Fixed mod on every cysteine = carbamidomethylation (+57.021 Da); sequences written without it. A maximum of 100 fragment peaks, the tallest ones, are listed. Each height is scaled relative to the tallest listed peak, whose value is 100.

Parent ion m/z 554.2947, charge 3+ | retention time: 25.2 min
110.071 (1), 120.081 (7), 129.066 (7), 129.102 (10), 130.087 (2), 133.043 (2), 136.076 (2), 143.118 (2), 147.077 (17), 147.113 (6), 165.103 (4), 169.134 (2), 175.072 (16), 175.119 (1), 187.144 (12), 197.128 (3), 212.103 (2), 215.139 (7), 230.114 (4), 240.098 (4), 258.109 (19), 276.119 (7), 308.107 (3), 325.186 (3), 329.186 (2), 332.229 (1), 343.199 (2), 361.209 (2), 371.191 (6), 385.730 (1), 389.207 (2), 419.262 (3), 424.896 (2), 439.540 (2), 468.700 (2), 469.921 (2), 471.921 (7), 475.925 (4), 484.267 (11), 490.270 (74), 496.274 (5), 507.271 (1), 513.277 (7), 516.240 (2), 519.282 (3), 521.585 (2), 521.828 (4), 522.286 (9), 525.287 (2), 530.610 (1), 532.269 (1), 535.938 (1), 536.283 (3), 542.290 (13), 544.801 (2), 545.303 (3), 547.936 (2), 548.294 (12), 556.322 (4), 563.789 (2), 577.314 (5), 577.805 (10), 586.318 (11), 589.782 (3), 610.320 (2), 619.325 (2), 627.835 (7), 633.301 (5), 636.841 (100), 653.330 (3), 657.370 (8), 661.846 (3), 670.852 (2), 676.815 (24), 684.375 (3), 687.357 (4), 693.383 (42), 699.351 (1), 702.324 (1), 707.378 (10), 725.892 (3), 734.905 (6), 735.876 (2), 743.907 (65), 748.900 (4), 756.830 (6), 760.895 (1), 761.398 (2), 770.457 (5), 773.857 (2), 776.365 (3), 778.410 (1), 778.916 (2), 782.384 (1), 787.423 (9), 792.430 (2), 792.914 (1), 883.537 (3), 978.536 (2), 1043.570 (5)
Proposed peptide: SSTITQCLLTHSGKK (99%)
Mods: only the fixed ones; Theoretical neutral mass: 1659.8614 Da; Precursor error: +0.5 ppm; Backbone bonds with an ion: 13 of 14; Neutral mass: 1659.862 Da; Stretches of unproven order: G13-K14
Peak identities:
ion	m/z
Imm-H	110.071
y1-H2O	129.102
y1-NH3	130.087
Imm-C(cam)	133.043
a2	147.077
y1	147.113
b2	175.072
int(TI-CO)	187.144
int(TI-H2O)	197.128
int(TQ-H2O)	212.103
int(TI)	215.139
int(TQ)	230.114
b3-H2O	258.109
b3	276.119
int(ITQ-H2O)	325.186
y6++	329.186
y3	332.229
int(ITQ)	343.199
a4	361.209
b4-H2O	371.191
y7++	385.730
b4	389.207
y4	419.262
y13+++	496.274
y9-H2O++	513.277
y9++	522.286
y14+++	525.287
prec-H2O+++	548.294
y5	556.322
y10-H2O++	577.314
y10-NH3++	577.805
y10++	586.318
y11-H2O++	627.835
y11++	636.841
y6	657.370
y12-H2O++	684.375
y12++	693.383
y13-H2O++	734.905
y13++	743.907
y7	770.457
y14-NH3++	778.916
y14++	787.423
y8	883.537
y9	1043.570

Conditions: Sample conditions: run type: standard. Fragmentation used: HCD. Material: synthetic peptides.